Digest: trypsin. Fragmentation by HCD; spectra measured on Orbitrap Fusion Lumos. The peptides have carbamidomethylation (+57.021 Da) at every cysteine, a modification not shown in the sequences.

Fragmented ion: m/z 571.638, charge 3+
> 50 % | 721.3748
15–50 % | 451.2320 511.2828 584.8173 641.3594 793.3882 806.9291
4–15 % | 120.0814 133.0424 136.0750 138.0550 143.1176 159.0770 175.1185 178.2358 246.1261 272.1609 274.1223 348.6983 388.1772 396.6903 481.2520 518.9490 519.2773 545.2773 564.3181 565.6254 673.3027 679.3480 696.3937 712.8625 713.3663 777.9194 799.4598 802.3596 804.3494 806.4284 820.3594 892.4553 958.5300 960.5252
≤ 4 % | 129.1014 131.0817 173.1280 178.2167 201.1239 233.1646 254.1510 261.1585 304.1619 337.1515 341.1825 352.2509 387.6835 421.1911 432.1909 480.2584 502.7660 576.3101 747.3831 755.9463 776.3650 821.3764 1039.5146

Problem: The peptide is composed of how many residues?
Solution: The peptide is 14 residues long.

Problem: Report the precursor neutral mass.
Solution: Subtract 1.00728 from the m/z and multiply the result by 3: 1711.892 Da.

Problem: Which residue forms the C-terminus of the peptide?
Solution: Arginine (R).

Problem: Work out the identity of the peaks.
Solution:
ion	m/z
y1 +R	175.1185
y5	696.3937
y5^2	348.6983
y8^2 +PLD	511.2828
y9^2 +F	584.8173
y10^2 +L	641.3594
y11^2 +C	721.3748
y11^3	481.2520
y12^2 +L	777.9194
y12^3	518.9490
y13^2 +G	806.4284
b2 +TG	159.0770
b3 +L	272.1609
b4 +C	432.1909
b5 +L	545.2773
y8-NH3^2	502.7660
y11-NH3^2	712.8625
b3-H2O	254.1510
a2	131.0817
internal-LF-CO	233.1646
internal-LC-CO	246.1261
internal-LF	261.1585
internal-LC	274.1223
internal-CLF	421.1911
immonium F	120.0814
immonium C(cam)	133.0424
y11-NH3^2 isotope	713.3663
y13^2 isotope	806.9291

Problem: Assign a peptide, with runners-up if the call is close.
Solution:
  TGLCLFPLDEVHRR - 0.99